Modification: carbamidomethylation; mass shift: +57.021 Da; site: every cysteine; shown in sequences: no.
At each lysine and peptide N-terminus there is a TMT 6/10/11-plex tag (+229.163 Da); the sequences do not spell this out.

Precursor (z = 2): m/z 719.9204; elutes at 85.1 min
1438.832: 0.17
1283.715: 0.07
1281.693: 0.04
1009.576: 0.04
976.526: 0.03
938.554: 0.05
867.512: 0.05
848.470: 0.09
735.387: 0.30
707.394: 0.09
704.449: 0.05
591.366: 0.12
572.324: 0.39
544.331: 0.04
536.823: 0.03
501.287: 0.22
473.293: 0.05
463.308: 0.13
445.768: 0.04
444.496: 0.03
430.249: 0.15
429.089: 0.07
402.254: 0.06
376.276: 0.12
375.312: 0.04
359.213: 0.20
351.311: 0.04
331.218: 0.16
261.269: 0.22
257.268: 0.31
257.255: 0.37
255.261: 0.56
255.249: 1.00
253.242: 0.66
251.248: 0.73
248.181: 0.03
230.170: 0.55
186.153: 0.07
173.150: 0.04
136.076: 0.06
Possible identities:
* EAAAYIQSK	99%
Modified residues: only the fixed ones; Theoretical neutral mass: 1437.8233 Da; Backbone bonds with an ion: 8 of 8; Taxon: Cyprinodon variegatus; Neutral mass: 1437.826 Da
Ions assigned: {"230.170": "whole tag", "572.324": "b4", "735.387": "b5", "501.287": "b3", "359.213": "b1", "1438.832": "prec", "331.218": "a1", "430.249": "b2", "463.308": "y2", "376.276": "y1", "591.366": "y3", "848.470": "b6", "707.394": "a5", "402.254": "a2", "136.076": "Imm-Y", "473.293": "a3", "704.449": "y4", "938.554": "y6", "867.512": "y5", "544.331": "a4", "976.526": "b7"}

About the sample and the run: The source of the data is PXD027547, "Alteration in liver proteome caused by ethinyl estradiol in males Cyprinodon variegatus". The origin of the sample is Cyprinodon variegatus. Digestion of the proteins employed trypsin. Acquisition instrument: LTQ Orbitrap Elite.